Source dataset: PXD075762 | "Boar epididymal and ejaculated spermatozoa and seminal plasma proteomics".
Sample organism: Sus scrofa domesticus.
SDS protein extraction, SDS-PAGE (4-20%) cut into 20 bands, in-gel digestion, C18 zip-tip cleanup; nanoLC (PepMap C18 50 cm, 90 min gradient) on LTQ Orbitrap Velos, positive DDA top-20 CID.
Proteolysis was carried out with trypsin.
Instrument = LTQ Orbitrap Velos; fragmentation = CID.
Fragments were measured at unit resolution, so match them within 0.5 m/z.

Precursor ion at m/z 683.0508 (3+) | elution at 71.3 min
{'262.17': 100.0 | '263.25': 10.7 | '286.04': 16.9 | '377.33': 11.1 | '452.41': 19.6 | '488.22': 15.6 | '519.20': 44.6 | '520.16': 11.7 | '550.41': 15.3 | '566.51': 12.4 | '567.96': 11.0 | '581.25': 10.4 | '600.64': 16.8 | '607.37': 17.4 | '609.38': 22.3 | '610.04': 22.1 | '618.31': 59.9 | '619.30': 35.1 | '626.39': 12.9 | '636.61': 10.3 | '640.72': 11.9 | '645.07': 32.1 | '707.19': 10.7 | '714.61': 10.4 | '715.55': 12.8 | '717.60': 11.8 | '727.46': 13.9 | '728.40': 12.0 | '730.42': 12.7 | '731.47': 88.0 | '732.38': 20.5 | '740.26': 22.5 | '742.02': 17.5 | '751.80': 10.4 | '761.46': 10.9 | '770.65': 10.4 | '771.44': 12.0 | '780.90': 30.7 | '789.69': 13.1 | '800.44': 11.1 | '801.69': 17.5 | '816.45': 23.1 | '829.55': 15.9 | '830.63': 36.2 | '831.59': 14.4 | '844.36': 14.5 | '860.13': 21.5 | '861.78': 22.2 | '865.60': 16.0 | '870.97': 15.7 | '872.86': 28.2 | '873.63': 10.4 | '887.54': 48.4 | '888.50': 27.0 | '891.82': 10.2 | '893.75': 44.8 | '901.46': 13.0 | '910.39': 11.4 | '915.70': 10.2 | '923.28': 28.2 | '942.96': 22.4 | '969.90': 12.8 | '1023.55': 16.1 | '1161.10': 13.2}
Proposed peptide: TTTLAFKFLHGVIVAADSR (99%)
Formula: C94H151N25O26 | Calculated monoisotopic mass: 2046.1262 Da | Mass error: +2.1 ppm | Explained intensity: 53% | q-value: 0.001 | Source protein: Proteasome subunit beta (PSMB5, A0A4X1V3T5) | Species: Sus scrofa | Precursor neutral mass: 2046.131 Da | Peptide ends: one end was not made by the enzyme | Residues the ladder does not order: F6-L9, S18-R19
Annotated peaks:
262.17 → y2
377.33 → y3
519.20 → y5
618.31 → y6
731.47 → y7
830.63 → y8
887.54 → y9
780.90 → y14^2
816.45 → y15^2
872.86 → y16^2
923.28 → y17^2
488.22 → b5
1023.55 → b9
609.38 → b11^2
715.55 → b13^2
800.44 → b15^2
893.75 → b17^2
607.37 → a6
520.16 → y5 M+1
732.38 → y7 M+1
831.59 → y8 M+1
888.50 → y9 M+1